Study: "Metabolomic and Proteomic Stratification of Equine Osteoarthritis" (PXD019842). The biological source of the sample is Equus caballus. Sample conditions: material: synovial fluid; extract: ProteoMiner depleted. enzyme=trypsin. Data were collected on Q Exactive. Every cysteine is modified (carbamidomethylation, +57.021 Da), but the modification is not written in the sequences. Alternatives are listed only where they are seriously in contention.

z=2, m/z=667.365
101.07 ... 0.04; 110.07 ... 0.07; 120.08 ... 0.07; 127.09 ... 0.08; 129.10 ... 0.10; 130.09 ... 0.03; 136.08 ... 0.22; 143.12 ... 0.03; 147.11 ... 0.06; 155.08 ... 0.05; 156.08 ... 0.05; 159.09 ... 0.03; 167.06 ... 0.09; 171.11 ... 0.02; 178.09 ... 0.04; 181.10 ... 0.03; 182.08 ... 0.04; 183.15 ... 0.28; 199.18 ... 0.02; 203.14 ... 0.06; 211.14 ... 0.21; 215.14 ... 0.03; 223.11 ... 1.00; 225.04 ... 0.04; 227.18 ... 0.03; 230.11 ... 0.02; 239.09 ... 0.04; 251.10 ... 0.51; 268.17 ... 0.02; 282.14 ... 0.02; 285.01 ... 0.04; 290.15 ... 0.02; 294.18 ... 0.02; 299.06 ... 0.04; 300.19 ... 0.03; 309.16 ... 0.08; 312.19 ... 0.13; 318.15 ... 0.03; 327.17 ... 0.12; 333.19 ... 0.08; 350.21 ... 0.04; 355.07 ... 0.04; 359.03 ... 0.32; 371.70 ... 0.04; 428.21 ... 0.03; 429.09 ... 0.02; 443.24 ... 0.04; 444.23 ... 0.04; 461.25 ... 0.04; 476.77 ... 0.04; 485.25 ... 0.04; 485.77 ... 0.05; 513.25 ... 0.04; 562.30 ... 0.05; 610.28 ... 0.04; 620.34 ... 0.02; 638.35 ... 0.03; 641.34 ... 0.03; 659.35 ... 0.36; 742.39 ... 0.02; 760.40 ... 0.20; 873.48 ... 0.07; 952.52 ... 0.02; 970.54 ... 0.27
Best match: SYLPLTPTQWK (confident)
PTMs: none
Elemental formula: C64H96N14O17
Explained intensity: 72%
Source protein: Immmunoglobulin lambda light chain variable region (IGL, A0A0A1E487)
Organism: Equus caballus
Peptide ends: one end was not made by the enzyme
Order not shown by the fragments: S1-Y2, P4-L5, T8-Q9
Peak assignments: 223.11 (a2), 251.10 (b2), 659.35 (y5), 183.15 (int. LP-CO), 970.54 (y8), 136.08 (imm. Y), 211.14 (int. LP), 760.40 (y6), 312.19 (int. PLT), 327.17 (int. PTQ), 129.10 (y1-H2O), 309.16 (int. PTQ-H2O), 333.19 (y2), 147.11 (y1), 485.77 (y8++), 562.30 (y4), 513.25 (int. PTQW), 371.70 (y6-H2O++), 101.07 (imm. Q), 476.77 (y8-H2O++), 443.24 (y3-H2O), 444.23 (y3-NH3), 215.14 (int. LT), 159.09 (imm. W), 638.35 (int. PLTPTQ), 641.34 (y5-H2O), 130.09 (y1-NH3), 428.21 (int. TPTQ), 952.52 (y8-H2O), 294.18 (int. PLT-H2O), 230.11 (int. TQ), 742.39 (y6-H2O)